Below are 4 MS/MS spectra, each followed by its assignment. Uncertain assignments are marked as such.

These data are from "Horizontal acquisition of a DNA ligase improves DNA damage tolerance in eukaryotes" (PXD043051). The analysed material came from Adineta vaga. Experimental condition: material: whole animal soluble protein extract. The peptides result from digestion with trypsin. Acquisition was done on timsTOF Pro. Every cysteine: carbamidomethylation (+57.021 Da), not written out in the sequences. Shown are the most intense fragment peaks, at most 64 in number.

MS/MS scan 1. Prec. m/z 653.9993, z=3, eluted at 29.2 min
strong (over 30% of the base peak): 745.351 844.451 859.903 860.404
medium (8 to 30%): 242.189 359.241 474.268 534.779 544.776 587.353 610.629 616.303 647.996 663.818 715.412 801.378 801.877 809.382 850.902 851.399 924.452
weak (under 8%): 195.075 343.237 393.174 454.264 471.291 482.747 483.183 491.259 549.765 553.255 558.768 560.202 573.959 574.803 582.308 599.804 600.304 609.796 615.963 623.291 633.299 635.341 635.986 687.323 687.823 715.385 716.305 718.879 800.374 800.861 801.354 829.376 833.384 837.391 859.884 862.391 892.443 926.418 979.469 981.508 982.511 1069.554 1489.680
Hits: {"LKTQYEESHEQIDALR": "75%"}
Explained peaks:
y3: 359.24
y4: 474.27
y5: 587.35
y6: 715.41
y7: 844.45
y8: 981.51
y8^2: 491.26
y9^2: 534.78
y11^2: 663.82
y12: 1489.68
y12^2: 745.35
y13^2: 809.38
y14^2: 859.90
y15^3: 616.30
b2: 242.19
b3: 343.24
b4: 471.29
b7: 892.44
b8: 979.47
b9^2: 558.77
b10^2: 623.29
b11^2: 687.32
b13^2: 801.38
y8-17^2: 482.75
y13-18^2: 800.37
y13-17^2: 800.86
y14-18^2: 850.90
y14-17^2: 851.40
b4-17: 454.26
b9-18^2: 549.77
precursor-18^3: 648.00
int TQY: 393.17
int EESH: 483.18
b11^2 iso1: 687.82
y14^2 iso1: 860.40

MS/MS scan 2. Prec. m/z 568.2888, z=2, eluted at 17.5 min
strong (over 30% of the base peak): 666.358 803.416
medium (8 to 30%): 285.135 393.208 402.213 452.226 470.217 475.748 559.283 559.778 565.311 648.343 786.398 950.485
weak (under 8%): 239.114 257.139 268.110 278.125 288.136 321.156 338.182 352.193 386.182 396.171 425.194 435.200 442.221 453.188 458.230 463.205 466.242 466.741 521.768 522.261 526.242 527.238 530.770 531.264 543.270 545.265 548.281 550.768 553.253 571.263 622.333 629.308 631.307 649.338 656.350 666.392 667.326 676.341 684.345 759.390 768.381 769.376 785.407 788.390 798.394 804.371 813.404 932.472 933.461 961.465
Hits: {"GQFHTLNYR": "75%"}
Explained peaks:
y2: 338.18
y3: 452.23
y4: 565.31
y5: 666.36
y6: 803.42
y6^2: 402.21
y7: 950.49
y7^2: 475.75
b4: 470.22
b5: 571.26
b6: 684.35
b7: 798.39
b8: 961.47
y2-17: 321.16
y3-17: 435.20
y4-17: 548.28
y5-18: 648.34
y5-17: 649.34
y6-18: 785.41
y6-17: 786.40
y6-18^2: 393.21
y7-18: 932.47
y7-17: 933.46
y7-18^2: 466.74
y8-18^2: 530.77
y8-17^2: 531.26
b4-17: 453.19
b5-18: 553.25
b6-17: 667.33
a4: 442.22
a5: 543.27
a6: 656.35
precursor-18^2: 559.28
precursor-17^2: 559.78
int HT: 239.11
int FH-28: 257.14
int FH: 285.14
int FHT: 386.18
int HTLN: 466.24

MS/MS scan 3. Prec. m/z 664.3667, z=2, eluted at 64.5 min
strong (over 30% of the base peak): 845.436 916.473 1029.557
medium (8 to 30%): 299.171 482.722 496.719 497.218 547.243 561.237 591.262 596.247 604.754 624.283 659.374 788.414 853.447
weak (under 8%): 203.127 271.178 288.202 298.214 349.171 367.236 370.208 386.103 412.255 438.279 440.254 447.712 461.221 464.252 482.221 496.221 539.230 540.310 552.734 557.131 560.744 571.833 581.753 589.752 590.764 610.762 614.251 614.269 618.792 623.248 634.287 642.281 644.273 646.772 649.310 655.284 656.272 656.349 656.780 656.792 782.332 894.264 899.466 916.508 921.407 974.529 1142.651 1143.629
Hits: {"ANLIAGEIEELR": "75%"}
Explained peaks:
y2: 288.20
y5: 659.37
y6: 788.41
y7: 845.44
y8: 916.47
y9: 1029.56
y10: 1142.65
b3: 299.17
b4: 412.26
b6: 540.31
a3: 271.18
int LIA: 298.21

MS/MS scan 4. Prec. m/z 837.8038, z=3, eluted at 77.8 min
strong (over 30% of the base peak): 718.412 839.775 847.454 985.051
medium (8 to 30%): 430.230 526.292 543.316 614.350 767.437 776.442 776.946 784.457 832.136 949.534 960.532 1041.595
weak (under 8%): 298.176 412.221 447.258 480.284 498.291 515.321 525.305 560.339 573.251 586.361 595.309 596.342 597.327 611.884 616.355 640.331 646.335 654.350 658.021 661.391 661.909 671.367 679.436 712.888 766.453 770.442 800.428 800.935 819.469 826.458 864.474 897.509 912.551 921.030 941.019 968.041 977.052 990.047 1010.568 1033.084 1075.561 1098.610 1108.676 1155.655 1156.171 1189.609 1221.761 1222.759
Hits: {"TTLNIAGIKPLVTNDLEGTLQATK": "75%"}
Explained peaks:
y4: 447.26
y5: 560.34
y6: 661.39
y7: 718.41
y8: 847.45
y9: 960.53
y10: 1075.56
y11: 1189.61
y11^2: 595.31
y15^2: 800.43
y16^2: 864.47
y17^2: 921.03
y18^2: 949.53
y19^2: 985.05
y20^2: 1041.60
y21^2: 1098.61
y22^3: 770.44
b4: 430.23
b5: 543.32
b6: 614.35
b7: 671.37
b8: 784.46
b9: 912.55
b12: 1221.76
b13^2: 661.91
b15^2: 776.44
b17^2: 897.51
b20^2: 1033.08
y18-17^2: 941.02
b3-18: 298.18
b4-18: 412.22
b5-18: 525.31
b5-17: 526.29
b6-18: 596.34
b6-17: 597.33
b7-17: 654.35
b8-18: 766.45
b8-17: 767.44
b19-17^2: 968.04
a5: 515.32
a6: 586.36
precursor-17^3: 832.14
int PLVTND: 640.33
b15^2 iso1: 776.95
y15^2 iso1: 800.94
b12 iso1: 1222.76